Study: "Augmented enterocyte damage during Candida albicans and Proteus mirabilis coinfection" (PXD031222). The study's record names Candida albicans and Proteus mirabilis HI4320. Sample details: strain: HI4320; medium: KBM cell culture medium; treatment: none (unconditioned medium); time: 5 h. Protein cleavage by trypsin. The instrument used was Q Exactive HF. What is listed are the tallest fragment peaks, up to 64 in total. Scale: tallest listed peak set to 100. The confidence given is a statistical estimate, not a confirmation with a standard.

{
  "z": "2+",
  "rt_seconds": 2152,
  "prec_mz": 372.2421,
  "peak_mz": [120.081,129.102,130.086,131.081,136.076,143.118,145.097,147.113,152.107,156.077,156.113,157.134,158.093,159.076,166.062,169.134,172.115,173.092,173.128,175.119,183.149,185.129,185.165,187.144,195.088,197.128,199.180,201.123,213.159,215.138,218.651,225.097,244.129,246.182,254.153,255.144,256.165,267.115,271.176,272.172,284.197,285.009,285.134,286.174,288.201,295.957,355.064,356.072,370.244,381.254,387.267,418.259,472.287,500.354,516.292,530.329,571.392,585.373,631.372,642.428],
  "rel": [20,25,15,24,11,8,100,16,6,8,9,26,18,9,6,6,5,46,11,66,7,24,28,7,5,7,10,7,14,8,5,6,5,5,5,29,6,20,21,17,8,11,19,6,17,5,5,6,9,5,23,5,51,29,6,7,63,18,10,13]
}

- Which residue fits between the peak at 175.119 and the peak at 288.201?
  Observed 113.082, residue mass 113.084, matched to leucine or isoleucine (L/I).

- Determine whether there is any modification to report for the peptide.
  No, nothing to report.

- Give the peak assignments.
  175.119 y1 | 288.201 y2 | 387.267 y3 | 500.354 y4 | 571.392 y5 | 642.428 y6 | 173.092 b2 | 244.129 b3 | 158.093 y1-17 | 271.176 y2-17 | 370.244 y3-17 | 145.097 a2 | 157.134 int AL-28 | 185.129 int AL | 185.165 int LV-28 | 213.159 int LV | 256.165 int AAL | 284.197 int ALV

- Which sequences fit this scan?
  TAALVLR
Confidence: 99%
Competing matches: -

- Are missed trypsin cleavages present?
  No missed sites.

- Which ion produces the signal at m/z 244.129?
  m/z 244.129 is labelled b3, which refers to the first 3 residues (TAA), charge 1+.

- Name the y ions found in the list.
  y1, y2, y3, y4, y5 and y6.